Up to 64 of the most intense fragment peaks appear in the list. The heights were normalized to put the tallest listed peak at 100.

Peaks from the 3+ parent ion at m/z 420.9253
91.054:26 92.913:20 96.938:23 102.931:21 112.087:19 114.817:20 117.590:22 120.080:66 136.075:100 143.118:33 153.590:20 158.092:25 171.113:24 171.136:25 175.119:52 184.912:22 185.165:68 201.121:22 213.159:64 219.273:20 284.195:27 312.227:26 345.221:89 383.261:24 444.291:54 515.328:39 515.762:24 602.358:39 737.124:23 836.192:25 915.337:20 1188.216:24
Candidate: VLVIAYSAVGIR - 99%
Modified residues: none
Elemental formula: C59H101N15O15
Calculated monoisotopic mass: 1259.7602 Da
Precursor mass error: -4.8 ppm
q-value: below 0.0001
Source protein: Chlorite dismutase (cld2, A0A0K2GDB5)
Precursor neutral mass: 1259.754 Da
Residues the ladder does not order: V1-L2, I4-Y6, G10-I11
Labelled peaks:
91.054 26 none
92.913 20 none
96.938 23 none
102.931 21 none
112.087 19 imm(R-NH3)
114.817 20 none
117.590 22 none
120.080 66 none
136.075 100 imm(Y)
143.118 33 internal AV-CO
153.590 20 none
158.092 25 y1-NH3
171.113 24 internal AV
171.136 25 none
175.119 52 y1
184.912 22 none
185.165 68 a2
201.121 22 none
213.159 64 b2
219.273 20 none
284.195 27 internal VIA
312.227 26 b3
345.221 89 y3
383.261 24 none
444.291 54 y4
515.328 39 y5
515.762 24 none
602.358 39 y6
737.124 23 none
836.192 25 none
915.337 20 none
1188.216 24 none

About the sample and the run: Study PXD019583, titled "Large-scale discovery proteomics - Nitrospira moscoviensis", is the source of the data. Source organism: Nitrospira moscoviensis. Recorded for this sample: run type: fraction series; strain: M-1; genome: NZ_CP011801.1; material: cells; medium: NOB mineral salts medium with nitrite; setting: membrane bioreactor, steady state; extract: soluble protein fraction, high pH reversed-phase fractionated; fraction: high pH fraction 8. Proteins were digested with trypsin. What were the spectra measured on? Q Exactive.